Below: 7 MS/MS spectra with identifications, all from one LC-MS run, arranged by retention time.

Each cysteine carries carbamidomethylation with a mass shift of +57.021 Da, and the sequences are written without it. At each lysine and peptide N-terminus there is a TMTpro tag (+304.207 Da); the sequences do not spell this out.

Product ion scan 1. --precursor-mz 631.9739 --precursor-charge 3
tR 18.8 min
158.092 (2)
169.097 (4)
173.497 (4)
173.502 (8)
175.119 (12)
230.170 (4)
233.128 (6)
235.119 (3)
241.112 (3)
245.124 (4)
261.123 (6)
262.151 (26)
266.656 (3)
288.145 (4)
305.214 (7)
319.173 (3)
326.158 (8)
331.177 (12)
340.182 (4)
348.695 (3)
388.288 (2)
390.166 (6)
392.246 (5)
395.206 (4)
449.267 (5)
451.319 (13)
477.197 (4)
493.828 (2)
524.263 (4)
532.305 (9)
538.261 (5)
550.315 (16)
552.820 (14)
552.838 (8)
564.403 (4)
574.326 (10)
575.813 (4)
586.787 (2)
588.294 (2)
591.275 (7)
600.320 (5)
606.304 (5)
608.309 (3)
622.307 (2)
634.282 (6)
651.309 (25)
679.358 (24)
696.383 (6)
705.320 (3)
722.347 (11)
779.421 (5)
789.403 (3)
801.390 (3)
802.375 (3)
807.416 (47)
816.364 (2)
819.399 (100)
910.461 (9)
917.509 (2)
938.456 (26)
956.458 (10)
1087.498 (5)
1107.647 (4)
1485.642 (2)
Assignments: 175.119 y1, 262.151 y2, 651.309 y5, 326.158 y5 2+, 722.347 y6, 819.399 y7, 956.458 y8, 1087.498 y9, 392.246 b1, 449.267 b2, 550.315 b3, 679.358 b4, 807.416 b5, 938.456 b6, 538.261 b7 2+, 586.787 b8 2+, 622.307 b9 2+, 158.092 y1-NH3, 245.124 y2-NH3, 634.282 y5-NH3, 705.320 y6-NH3, 801.390 y7-H2O, 802.375 y7-NH3, 1485.642 y13-NH3, 532.305 b3-H2O, 789.403 b5-H2O, 779.421 a5, 910.461 a6, 169.097 internal PA, 233.128 internal PY-CO, 235.119 internal HP, 261.123 internal PY, 390.166 internal PYE, 477.197 internal PYES, 305.214 intact tag
Potential peptides:
#1 SGTEQMHPAPYESR [0.99]
Chemical formula: C74[13C]7H125N21[15N]2O27S
Backbone bonds with an ion: 11 of 13
Protein: Similar to RalBP1 associated Eps domain containing protein 2 (RalBP1-interacting protein 2) (Predicted) (Reps2, A6K2P2)
Precursor neutral mass: 1892.900 Da

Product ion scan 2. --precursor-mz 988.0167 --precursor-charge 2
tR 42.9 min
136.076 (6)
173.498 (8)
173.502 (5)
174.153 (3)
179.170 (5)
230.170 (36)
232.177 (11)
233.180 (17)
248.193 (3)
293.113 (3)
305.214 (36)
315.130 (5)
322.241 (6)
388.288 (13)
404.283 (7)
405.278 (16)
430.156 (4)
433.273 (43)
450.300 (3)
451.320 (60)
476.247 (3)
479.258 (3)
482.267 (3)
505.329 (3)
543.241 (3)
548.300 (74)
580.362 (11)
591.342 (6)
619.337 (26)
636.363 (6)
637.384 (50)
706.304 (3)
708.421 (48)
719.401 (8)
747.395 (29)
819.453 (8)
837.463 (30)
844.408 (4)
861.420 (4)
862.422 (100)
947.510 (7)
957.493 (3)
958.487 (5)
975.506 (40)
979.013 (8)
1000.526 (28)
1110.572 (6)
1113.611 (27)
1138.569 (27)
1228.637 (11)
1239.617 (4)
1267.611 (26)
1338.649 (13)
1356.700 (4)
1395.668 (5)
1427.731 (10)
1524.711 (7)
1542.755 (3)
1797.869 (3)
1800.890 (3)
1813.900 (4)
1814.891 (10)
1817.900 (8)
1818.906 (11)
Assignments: 451.320 y1, 580.362 y2, 637.384 y3, 708.421 y4, 837.463 y5, 1000.526 y6, 1113.611 y7, 1228.637 y8, 1356.700 y9, 1427.731 y10, 1542.755 y11, 433.273 b1, 548.300 b2, 619.337 b3, 747.395 b4, 862.422 b5, 975.506 b6, 1138.569 b7, 1267.611 b8, 1338.649 b9, 1395.668 b10, 1524.711 b11, 819.453 y5-H2O, 844.408 b5-H2O, 957.493 b6-H2O, 958.487 b6-NH3, 405.278 a1, 591.342 a3, 719.401 a4, 947.510 a6, 1110.572 a7, 1239.617 a8, 979.013 precursor-H2O 2+, 293.113 internal YE, 315.130 internal DAQ, 430.156 internal DAQD, 136.076 immonium Y, 305.214 intact tag
Potential peptides:
#1 QDAQDLYEAGEK [0.99]
Chemical formula: C73[13C]14H137N17[15N]4O30
Backbone bonds with an ion: 11 of 11
Protein: Annexin A4 (Anxa4, P55260)
Precursor neutral mass: 1974.019 Da

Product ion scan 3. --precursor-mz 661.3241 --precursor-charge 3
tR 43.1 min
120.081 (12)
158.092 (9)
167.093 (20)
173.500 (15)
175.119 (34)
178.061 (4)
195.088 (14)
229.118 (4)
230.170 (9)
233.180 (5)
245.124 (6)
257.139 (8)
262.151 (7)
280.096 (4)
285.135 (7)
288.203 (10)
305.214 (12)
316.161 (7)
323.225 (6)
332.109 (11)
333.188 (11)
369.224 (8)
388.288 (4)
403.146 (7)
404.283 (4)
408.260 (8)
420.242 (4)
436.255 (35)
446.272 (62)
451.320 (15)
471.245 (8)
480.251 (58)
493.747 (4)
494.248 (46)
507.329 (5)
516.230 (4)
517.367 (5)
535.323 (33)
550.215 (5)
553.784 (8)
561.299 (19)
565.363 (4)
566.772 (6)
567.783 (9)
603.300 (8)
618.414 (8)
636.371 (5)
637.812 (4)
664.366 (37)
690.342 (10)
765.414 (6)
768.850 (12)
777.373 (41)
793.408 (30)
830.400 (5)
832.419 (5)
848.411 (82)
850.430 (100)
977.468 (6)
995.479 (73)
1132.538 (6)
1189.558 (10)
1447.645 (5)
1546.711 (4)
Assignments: 175.119 y1, 262.151 y2, 333.188 y3, 446.272 y4, 561.299 y5, 690.342 y6, 777.373 y7, 848.411 y8, 995.479 y9, 1132.538 y10, 566.772 y10 2+, 1189.558 y11, 1447.645 y13, 1546.711 y14, 436.255 b1, 535.323 b2, 664.366 b3, 793.408 b4, 850.430 b5, 494.248 b6 2+, 567.783 b7 2+, 603.300 b8 2+, 768.850 b11 2+, 158.092 y1-NH3, 245.124 y2-NH3, 316.161 y3-NH3, 830.400 y8-H2O, 977.468 y9-H2O, 832.419 b5-H2O, 637.812 b9-H2O 2+, 408.260 a1, 507.329 a2, 636.371 a3, 765.414 a4, 167.093 internal GH-CO, 195.088 internal GH, 229.118 internal VE, 257.139 internal HF-CO, 285.135 internal HF, 332.109 internal SED, 403.146 internal ASED, 120.081 immonium F, 305.214 intact tag
Potential peptides:
#1 MVEEGHFASEDIASR [0.99]
Chemical formula: C78[13C]7H133N21[15N]2O29S
Backbone bonds with an ion: 14 of 14
Protein: Spectrin alpha chain, erythrocytic 1 (Spta1, D4A678)
Precursor neutral mass: 1980.950 Da

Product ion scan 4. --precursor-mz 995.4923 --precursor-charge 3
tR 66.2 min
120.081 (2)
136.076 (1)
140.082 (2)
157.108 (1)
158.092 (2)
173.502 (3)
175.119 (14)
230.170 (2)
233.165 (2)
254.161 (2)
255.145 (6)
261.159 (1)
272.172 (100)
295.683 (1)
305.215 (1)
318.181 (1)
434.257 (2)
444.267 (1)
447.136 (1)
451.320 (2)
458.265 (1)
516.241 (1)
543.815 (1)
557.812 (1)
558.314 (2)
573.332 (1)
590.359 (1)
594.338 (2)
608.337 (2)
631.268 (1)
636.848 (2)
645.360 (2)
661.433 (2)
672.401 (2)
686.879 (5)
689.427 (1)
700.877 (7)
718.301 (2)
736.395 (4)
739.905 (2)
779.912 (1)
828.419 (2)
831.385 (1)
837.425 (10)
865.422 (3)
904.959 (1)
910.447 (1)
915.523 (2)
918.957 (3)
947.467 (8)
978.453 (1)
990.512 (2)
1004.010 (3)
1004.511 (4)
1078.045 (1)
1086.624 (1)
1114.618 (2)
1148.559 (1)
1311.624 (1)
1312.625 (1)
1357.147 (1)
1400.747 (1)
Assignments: 175.119 y1, 272.172 y2, 516.241 y4, 631.268 y5, 718.301 y6, 831.385 y7, 978.453 y8, 1148.559 y10, 1311.624 y11, 434.257 b1, 590.359 b2, 295.683 b2 2+, 689.427 b3, 915.523 b5, 458.265 b5 2+, 1114.618 b7, 557.812 b7 2+, 608.337 b8 2+, 636.848 b9 2+, 1400.747 b10, 700.877 b10 2+, 736.395 b11 2+, 779.912 b12 2+, 837.425 b13 2+, 918.957 b14 2+, 947.467 b15 2+, 1004.010 b16 2+, 1357.147 b22 2+, 157.108 y1-H2O, 158.092 y1-NH3, 254.161 y2-H2O, 255.145 y2-NH3, 573.332 b2-NH3, 672.401 b3-NH3, 828.419 b13-H2O 2+, 910.447 b14-NH3 2+, 661.433 a3, 1086.624 a7, 233.165 internal LF-CO, 261.159 internal LF, 318.181 internal GLF, 447.136 internal SDED, 120.081 immonium F, 136.076 immonium Y, 305.215 intact tag, 558.314 b7 2+ isotope, 1004.511 b16 2+ isotope, 1312.625 y11 isotope
Potential peptides:
#1 ERVPEAQTGQASDYGLFLSDEDPR [0.99]
Chemical formula: C122[13C]7H199N33[15N]2O46
Backbone bonds with an ion: 20 of 23
Protein: Talin 2 (Tln2, D3ZA84)
Precursor neutral mass: 2983.455 Da

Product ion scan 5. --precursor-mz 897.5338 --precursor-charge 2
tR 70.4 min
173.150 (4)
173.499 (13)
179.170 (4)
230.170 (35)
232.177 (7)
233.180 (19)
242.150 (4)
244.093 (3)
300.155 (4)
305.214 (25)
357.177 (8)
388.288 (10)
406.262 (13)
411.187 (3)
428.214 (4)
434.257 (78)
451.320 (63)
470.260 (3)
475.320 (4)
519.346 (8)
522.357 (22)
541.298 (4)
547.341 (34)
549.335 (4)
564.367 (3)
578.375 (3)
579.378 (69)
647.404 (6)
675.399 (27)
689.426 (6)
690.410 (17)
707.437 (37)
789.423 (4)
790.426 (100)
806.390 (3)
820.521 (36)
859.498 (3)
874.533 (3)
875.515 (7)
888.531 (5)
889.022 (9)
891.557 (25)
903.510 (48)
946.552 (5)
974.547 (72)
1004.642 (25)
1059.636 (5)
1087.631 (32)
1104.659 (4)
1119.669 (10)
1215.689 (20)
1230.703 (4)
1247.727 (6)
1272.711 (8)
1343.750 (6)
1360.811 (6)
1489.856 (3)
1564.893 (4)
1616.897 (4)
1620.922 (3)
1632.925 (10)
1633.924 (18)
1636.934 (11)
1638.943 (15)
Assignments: 451.320 y1, 522.357 y2, 579.378 y3, 707.437 y4, 820.521 y5, 891.557 y6, 1004.642 y7, 1119.669 y8, 1247.727 y9, 1360.811 y10, 434.257 b1, 547.341 b2, 675.399 b3, 790.426 b4, 903.510 b5, 974.547 b6, 1087.631 b7, 1215.689 b8, 1272.711 b9, 1343.750 b10, 689.426 y4-H2O, 690.410 y4-NH3, 874.533 y6-NH3, 1230.703 y9-NH3, 406.262 a1, 519.346 a2, 647.404 a3, 875.515 a5, 946.552 a6, 1059.636 a7, 888.531 precursor-H2O 2+, 889.022 precursor-NH3 2+, 242.150 internal LQ, 244.093 internal QD, 300.155 internal DLA, 357.177 internal LQD, 428.214 internal QDLA, 470.260 internal LQDL, 305.214 intact tag
Potential peptides:
#1 ELQDLALQGAK [0.99]
Chemical formula: C67[13C]14H138N16[15N]4O24
Backbone bonds with an ion: 10 of 10
Protein: Chromogranin-A (Chga, P10354)
Precursor neutral mass: 1793.053 Da

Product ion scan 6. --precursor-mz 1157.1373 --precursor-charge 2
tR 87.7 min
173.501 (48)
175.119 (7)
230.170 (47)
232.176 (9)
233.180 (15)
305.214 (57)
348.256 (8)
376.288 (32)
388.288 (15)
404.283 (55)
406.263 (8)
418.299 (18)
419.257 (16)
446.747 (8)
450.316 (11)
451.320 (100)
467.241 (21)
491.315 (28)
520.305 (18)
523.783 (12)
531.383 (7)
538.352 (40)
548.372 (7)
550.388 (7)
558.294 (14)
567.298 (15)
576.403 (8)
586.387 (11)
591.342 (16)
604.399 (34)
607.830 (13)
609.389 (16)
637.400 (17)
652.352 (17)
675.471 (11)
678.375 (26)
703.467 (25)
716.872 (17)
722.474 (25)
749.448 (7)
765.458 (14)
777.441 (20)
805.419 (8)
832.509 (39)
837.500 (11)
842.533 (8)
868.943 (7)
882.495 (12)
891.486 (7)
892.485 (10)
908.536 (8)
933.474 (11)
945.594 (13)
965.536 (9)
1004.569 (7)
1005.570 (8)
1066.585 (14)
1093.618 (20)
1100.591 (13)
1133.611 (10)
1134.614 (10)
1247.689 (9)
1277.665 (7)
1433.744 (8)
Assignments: 451.320 y1, 538.352 y2, 609.389 y3, 722.474 y4, 837.500 y5, 908.536 y6, 1093.618 y8, 404.283 b1, 491.315 b2, 604.399 b3, 703.467 b4, 832.509 b5, 945.594 b6, 1277.665 b9, 586.387 b3-H2O, 376.288 a1, 576.403 a3, 675.471 a4, 305.214 intact tag
Potential peptides:
#1 VSLVELCDGQADLASK [0.99]
Chemical formula: C87[13C]14H171N21[15N]4O33S
Backbone bonds with an ion: 14 of 15
Precursor neutral mass: 2312.260 Da

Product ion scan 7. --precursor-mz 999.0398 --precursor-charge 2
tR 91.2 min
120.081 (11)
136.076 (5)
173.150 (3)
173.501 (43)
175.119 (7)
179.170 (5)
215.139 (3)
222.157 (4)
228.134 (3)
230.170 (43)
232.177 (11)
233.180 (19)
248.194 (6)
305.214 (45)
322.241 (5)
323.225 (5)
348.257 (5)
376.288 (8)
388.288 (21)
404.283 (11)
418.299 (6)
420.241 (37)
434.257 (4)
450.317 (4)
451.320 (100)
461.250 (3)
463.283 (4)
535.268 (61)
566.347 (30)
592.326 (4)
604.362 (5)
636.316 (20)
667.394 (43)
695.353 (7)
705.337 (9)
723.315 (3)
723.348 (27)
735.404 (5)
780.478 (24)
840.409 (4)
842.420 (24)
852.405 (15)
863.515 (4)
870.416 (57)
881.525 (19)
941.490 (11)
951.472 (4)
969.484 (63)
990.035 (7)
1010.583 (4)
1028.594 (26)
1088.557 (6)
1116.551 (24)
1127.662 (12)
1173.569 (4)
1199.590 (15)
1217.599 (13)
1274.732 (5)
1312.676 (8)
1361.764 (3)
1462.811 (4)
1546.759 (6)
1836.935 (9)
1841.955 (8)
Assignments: 451.320 y1, 566.347 y2, 667.394 y3, 780.478 y4, 881.525 y5, 1028.594 y6, 1127.662 y7, 1274.732 y8, 1361.764 y9, 1462.811 y10, 420.241 b1, 535.268 b2, 636.316 b3, 723.348 b4, 870.416 b5, 969.484 b6, 1116.551 b7, 1217.599 b8, 1546.759 b11, 863.515 y5-H2O, 1010.583 y6-H2O, 705.337 b4-H2O, 852.405 b5-H2O, 951.472 b6-H2O, 1199.590 b8-H2O, 1312.676 b9-H2O, 695.353 a4, 842.420 a5, 941.490 a6, 1088.557 a7, 990.035 precursor-H2O 2+, 215.139 internal TL, 120.081 immonium F, 305.214 intact tag
Potential peptides:
#1 DDTSFVFTLTDK [0.99]
Chemical formula: C78[13C]14H143N15[15N]4O29
Backbone bonds with an ion: 11 of 11
Protein: MAP kinase-activating death domain protein (Madd, O08873)
Precursor neutral mass: 1996.065 Da

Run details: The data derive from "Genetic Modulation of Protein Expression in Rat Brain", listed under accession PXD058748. This one is from Rattus norvegicus. Experimental condition: material: whole brain. Proteins were subjected to digestion with trypsin. These are HCD spectra acquired on Orbitrap Fusion.